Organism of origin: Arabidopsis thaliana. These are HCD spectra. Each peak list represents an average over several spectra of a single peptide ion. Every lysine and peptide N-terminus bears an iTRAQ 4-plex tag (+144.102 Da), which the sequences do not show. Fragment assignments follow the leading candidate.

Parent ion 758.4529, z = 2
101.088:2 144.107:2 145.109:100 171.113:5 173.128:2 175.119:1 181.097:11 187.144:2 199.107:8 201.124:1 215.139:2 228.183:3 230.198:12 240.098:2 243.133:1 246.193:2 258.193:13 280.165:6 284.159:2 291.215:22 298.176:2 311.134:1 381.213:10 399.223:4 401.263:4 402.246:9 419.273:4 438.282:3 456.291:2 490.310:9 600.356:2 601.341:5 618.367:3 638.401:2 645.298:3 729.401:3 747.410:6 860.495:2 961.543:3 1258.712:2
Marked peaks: 145.109 is tag ion | 230.198 is a_1 | 258.193 is b_1 | 280.165 is int. PTV-H2O | 291.215 is y_1 | 298.176 is int. PTV | 399.223 is int. PTVT | 401.263 is y_2-H2O | 402.246 is y_2-NH3 | 419.273 is y_2 | 438.282 is b_3-H2O | 456.291 is b_3 | 490.310 is y_3 | 600.356 is y_4-H2O | 601.341 is y_4-NH3 | 618.367 is y_4 | 638.401 is b_5-H2O | 729.401 is y_5-H2O | 747.410 is y_5 | 860.495 is y_6 | 961.543 is y_7 | 1258.712 is y_10
Interpretation: IPTVTIEQAQK, probability 99%
PTMs: only the fixed ones; Calculated monoisotopic mass: 1514.8912 Da; Bonds covered: 9 of 10; From protein: Ferredoxin-dependent glutamate synthase 1, chloroplastic/mitochondrial (GLU1, Q9ZNZ7); Protein positions: 801-811; Taxon: Arabidopsis thaliana